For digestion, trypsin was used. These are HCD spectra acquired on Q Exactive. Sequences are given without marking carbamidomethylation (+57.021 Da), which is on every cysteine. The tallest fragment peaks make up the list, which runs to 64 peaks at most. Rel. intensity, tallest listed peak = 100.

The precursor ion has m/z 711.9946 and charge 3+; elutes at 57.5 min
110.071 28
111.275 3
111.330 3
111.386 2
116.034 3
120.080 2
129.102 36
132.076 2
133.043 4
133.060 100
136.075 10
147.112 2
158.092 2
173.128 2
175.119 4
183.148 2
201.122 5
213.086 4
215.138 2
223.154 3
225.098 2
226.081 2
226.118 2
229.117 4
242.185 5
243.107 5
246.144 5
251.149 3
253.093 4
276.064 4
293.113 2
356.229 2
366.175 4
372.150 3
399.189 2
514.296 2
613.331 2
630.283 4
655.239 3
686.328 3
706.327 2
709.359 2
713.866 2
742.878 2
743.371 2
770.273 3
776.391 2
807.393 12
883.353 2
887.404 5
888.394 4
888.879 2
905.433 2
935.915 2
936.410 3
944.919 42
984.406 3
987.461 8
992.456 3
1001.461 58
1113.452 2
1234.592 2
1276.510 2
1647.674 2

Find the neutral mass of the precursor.
Evaluating 3 × (m/z − 1.00728) gives 2132.962 Da.

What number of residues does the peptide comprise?
The peptide is 17 residues long.

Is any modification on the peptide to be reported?
None.

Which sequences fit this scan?
LKNQEYETLDHLECDLN (almost certain)

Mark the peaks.
y1 at 133.060, y2 at 246.144, b2 at 242.185, b3 at 356.229, b5 at 613.331, b6 at 776.391, b7 at 905.433, b10 at 1234.592, b11^2 at 686.328, b13^2 at 807.393, b14^2 at 887.404, b15^2 at 944.919, b16^2 at 1001.461, y1-NH3 at 116.034, y2-NH3 at 229.117, y7-NH3 at 883.353, b15-H2O^2 at 935.915, b15-NH3^2 at 936.410, b16-H2O^2 at 992.456, internal TL at 215.138, internal HL-CO at 223.154, internal DH-CO at 225.098, internal NQ at 243.107, internal HL at 251.149, internal DH at 253.093, internal CD at 276.064, internal EY at 293.113, internal LDH at 366.175, internal NQE at 372.150, imm. H at 110.071, imm. C(cam) at 133.043, imm. Y at 136.075